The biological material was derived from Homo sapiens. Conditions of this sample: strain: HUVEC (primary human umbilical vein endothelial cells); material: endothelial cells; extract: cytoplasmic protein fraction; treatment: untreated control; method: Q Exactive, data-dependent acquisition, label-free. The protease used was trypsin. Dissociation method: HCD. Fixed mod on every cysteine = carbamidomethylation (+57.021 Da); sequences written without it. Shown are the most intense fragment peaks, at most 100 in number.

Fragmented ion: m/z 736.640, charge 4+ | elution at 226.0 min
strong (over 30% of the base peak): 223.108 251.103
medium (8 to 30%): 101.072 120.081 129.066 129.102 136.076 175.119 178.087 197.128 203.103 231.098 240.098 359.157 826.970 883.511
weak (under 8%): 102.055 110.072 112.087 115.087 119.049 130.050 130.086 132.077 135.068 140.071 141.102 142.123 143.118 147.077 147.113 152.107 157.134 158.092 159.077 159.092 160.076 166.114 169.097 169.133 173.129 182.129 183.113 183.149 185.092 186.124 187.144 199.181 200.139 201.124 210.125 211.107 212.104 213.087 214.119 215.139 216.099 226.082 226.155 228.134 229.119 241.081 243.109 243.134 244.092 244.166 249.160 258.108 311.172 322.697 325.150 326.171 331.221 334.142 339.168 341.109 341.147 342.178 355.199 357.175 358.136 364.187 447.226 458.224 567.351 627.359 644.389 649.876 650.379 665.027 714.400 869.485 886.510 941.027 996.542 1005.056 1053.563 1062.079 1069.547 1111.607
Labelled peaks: 101.072 [immonium Q], 102.055 [immonium E], 112.087 [immonium R-NH3], 136.076 [immonium Y], 158.092 [y1-NH3], 166.114 [y2^2], 175.119 [y1], 186.124 [int(VN-CO)], 187.144 [int(LT-CO)], 197.128 [int(LT-H2O)], 200.139 [int(QV-CO)], 201.124 [int(DL-CO)], 203.103 [int(TE-CO)], 213.087 [int(TE-H2O)], 214.119 [int(VN)], 215.139 [int(LT)], 216.099 [int(QD-CO)], 223.108 [a2], 226.155 [int(PK)], 228.134 [int(QV)], 229.119 [int(DL)], 231.098 [int(TE)], 240.098 [int(EQ-H2O)], 243.109 [int(NQ)], 243.134 [int(EL)], 244.092 [int(QD)], 251.103 [b2], 258.108 [int(EQ)], 322.697 [y5^2], 326.171 [int(DLP)], 331.221 [y2], 339.168 [int(EQV-H2O)], 341.147 [int(TEQ-H2O)], 342.178 [int(QVN)], 355.199 [int(PKE)], 357.175 [int(EQV)], 358.136 [int(NQD)], 359.157 [int(TEQ)], 364.187 [b3], 447.226 [b4-H2O], 458.224 [int(TEQV)], 567.351 [int(PKEVL)], 627.359 [y5-NH3], 644.389 [y5], 649.876 [y11^2], 650.379 [y11^2 iso1], 714.400 [y12^2], 826.970 [y14^2], 869.485 [y7-NH3], 883.511 [y15^2], 886.510 [y7], 941.027 [y16^2], 996.542 [y17-NH3^2], 1005.056 [y17^2], 1053.563 [y18-NH3^2], 1062.079 [y18^2], 1111.607 [y19^2]
Putative IDs:
#1 SYLTEQVNQDLPKEVLAELEALERR: 99%
PTMs: none
Elemental formula: C128H211N35O44
Bonds covered: 14 of 24
From protein: Phosphoenolpyruvate carboxykinase [GTP], mitochondrial (PCK2, Q16822)
Location: 612-636
Precursor neutral mass: 2942.531 Da